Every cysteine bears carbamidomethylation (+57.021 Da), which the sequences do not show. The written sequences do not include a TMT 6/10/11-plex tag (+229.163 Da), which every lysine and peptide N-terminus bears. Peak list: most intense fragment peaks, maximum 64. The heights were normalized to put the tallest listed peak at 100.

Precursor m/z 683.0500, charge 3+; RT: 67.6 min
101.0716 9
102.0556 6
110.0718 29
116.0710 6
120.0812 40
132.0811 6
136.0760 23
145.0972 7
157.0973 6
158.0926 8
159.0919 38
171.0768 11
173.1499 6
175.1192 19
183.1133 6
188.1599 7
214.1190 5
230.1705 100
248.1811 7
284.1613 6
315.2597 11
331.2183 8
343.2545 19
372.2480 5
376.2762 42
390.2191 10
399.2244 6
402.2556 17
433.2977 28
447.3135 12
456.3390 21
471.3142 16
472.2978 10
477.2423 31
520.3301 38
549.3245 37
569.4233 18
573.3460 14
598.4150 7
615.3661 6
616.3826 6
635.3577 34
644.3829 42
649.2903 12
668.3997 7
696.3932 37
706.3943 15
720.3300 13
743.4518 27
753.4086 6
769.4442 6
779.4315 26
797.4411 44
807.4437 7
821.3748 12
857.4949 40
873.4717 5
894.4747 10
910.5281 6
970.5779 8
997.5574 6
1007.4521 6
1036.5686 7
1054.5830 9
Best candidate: TAFFTISGVSTADSGK (confidence 90%)
Chemical formula: C86[13C]8H149N19[15N]2O29
Intensity explained: 48%
Bonds covered: 15 of 15
Protein: Myomesin-1 (Myom1, Q62234)
Protein positions: 1610-1625
Organism: Mus musculus
Order not shown by the fragments: none
Annotation: 120.0812 (immonium F) | 230.1705 (tag ion) | 331.2183 (b_1) | 376.2762 (y_1) | 402.2556 (b_2) | 433.2977 (y_2) | 520.3301 (y_3) | 549.3245 (b_3) | 635.3577 (y_4) | 668.3997 (a_4) | 696.3932 (b_4) | 706.3943 (y_5) | 769.4442 (a_5) | 779.4315 (b_5-H2O) | 797.4411 (b_5) | 807.4437 (y_6) | 894.4747 (y_7) | 910.5281 (b_6) | 997.5574 (b_7) | 1036.5686 (b_8-H2O) | 1054.5830 (b_8)

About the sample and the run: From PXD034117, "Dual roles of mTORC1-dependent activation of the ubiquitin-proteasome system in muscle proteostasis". Organism: Mus musculus. Recorded for this sample: material: skeletal muscle. The digestion used trypsin. The instrument was Q Exactive HF.